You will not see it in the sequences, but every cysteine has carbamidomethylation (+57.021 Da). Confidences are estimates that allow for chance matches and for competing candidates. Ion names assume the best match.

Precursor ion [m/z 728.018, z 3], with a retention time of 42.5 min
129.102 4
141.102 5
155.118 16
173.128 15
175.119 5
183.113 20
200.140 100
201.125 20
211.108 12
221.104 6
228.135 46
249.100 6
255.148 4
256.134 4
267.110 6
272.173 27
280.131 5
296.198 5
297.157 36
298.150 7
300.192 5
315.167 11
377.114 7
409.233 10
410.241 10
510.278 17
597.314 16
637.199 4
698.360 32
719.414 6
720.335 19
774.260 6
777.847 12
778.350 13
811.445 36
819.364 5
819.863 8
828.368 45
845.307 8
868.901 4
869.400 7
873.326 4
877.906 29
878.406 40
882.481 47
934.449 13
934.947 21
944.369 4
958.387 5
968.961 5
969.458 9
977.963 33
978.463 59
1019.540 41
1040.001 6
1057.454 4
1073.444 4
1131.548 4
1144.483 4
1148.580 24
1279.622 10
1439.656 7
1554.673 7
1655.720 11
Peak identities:
ion	m/z
y1 +R	175.119
y2 +P	272.173
y3 +H	409.233
y4 +T	510.278
y5 +S	597.314
y6 +T	698.360
y7 +L	811.445
y8 +A	882.481
y9 +H	1019.540
y10 +E	1148.580
y11 +M	1279.622
y12 +C	1439.656
y12^2+	720.335
y13 +D	1554.673
y13^2+	777.847
y14 +T	1655.720
y14^2+	828.368
y15^2+ +V	877.906
y16^2+ +L	934.449
y17^2+ +S	977.963
b2 +NL	228.135
b3 +S	315.167
y2-NH3	255.148
y10-NH3	1131.548
y14-H2O^2+	819.364
y14-NH3^2+	819.863
y15-H2O^2+	868.901
y15-NH3^2+	869.400
y17-H2O^2+	968.961
y17-NH3^2+	969.458
b2-NH3	211.108
b3-H2O	297.157
b4-H2O	410.241
b16-H2O^2+	878.406
a2	200.140
internal LS-CO	173.128
internal LS-H2O	183.113
internal LS	201.125
internal EH-H2O	249.100
internal EH	267.110
internal SLV	300.192
internal TDC	377.114
y13^2+ 13C	778.350
y16^2+ 13C	934.947
y17^2+ 13C	978.463
Call: NLSLVTDCMEHALTSTHPR [0.99]
Modifications: only the fixed ones
Theoretical neutral mass: 2181.0307 Da
Matched intensity: 89%
Cleavages seen: 17 of 18
From protein: 17-beta-hydroxysteroid dehydrogenase type 6 (Hsd17b6, Q9R092)
Position in protein: 260-278
Neutral mass: 2181.032 Da

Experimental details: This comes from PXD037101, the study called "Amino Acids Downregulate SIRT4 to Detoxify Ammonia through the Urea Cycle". Sample from Mus musculus. Experimental condition: material: liver; extract: carbamyl-lysine peptide immunoenrichment. The peptides come from proteins digested with trypsin. Precursors were fragmented using HCD; instrument: Orbitrap Fusion Lumos.